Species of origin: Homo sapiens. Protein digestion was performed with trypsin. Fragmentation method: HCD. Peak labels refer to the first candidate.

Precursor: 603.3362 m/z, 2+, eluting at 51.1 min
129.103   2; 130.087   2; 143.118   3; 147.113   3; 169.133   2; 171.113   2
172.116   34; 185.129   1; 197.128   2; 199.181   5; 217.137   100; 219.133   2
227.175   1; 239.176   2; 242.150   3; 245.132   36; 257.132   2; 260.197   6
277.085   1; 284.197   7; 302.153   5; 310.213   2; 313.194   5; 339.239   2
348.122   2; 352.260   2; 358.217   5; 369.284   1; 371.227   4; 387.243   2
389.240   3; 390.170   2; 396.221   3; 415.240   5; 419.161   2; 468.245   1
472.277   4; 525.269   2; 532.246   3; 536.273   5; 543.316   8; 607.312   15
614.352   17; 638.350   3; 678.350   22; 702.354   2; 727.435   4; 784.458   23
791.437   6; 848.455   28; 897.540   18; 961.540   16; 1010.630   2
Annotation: y1 at 147.113; y2 at 260.197; y3 at 389.240; y4 at 536.273; y5 at 607.312; y6 at 678.350; y7 at 791.437; y7^2 at 396.221; y8 at 848.455; y9 at 961.540; b2 at 245.132; b3 at 358.217; b4 at 415.240; y1-H2O at 129.103; y1-NH3 at 130.087; y3-H2O at 371.227; y4-CH4SO at 472.277; y5-CH4SO at 543.316; y6-CH4SO at 614.352; y7-CH4SO at 727.435; y8-CH4SO at 784.458; y9-CH4SO at 897.540; y10-CH4SO at 1010.630; a2 at 217.137; a4 at 387.243; internal LG-CO at 143.118; internal LG at 171.113; internal LA at 185.129; internal LL-CO at 199.181; internal LL at 227.175; internal GLA at 242.150; internal M(+15.99)E at 277.085; internal LLG at 284.197; internal AM(+15.99)E at 348.122; internal M(+15.99)EL at 390.170; internal AAM(+15.99)E at 419.161
Peptide matches: {"MLLGLAAM(+15.99)ELK": "high"}
Theoretical neutral mass: 1204.6560 Da | Error: +1.6 ppm | Bonds covered: 9 of 10 | Residues whose order the peaks leave open: M1-L2